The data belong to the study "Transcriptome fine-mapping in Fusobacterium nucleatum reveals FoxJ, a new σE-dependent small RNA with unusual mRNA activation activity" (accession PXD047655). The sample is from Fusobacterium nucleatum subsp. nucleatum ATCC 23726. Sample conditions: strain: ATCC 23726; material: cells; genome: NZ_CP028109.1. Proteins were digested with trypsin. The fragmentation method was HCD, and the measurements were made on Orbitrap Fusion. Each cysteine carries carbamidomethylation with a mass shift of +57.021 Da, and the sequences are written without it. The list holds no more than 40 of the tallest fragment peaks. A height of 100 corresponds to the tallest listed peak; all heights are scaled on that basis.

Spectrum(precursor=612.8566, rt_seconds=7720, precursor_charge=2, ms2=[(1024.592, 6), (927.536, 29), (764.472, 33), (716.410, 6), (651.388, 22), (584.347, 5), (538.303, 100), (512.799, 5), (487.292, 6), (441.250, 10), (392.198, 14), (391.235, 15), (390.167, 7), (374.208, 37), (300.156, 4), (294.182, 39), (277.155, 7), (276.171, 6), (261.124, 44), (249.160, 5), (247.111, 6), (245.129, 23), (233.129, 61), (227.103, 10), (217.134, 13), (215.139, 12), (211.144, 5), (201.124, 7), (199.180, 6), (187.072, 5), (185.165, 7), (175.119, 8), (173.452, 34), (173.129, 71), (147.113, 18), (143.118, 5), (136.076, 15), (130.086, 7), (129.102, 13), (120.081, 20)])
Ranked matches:
* SIPYLLPFFK - 99%
Modified residues: none; Mass error: +2.6 ppm; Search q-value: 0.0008; Stretches of unproven order: S1-I2
Fragment matches: 120.081: Imm-F; 129.102: y1-H2O; 130.086: y1-NH3; 136.076: Imm-Y; 147.113: y1; 173.129: a2; 201.124: b2; 211.144: internal IP; 217.134: internal PF-CO; 233.129: internal PY-CO; 245.129: internal PF; 261.124: internal PY; 276.171: y2-H2O; 277.155: y2-NH3; 294.182: y2; 374.208: internal IPY; 392.198: internal PFF; 441.250: y3; 487.292: internal IPYL; 512.799: y8^2; 538.303: y4; 584.347: internal PYLLP; 651.388: y5; 764.472: y6; 927.536: y7; 1024.592: y8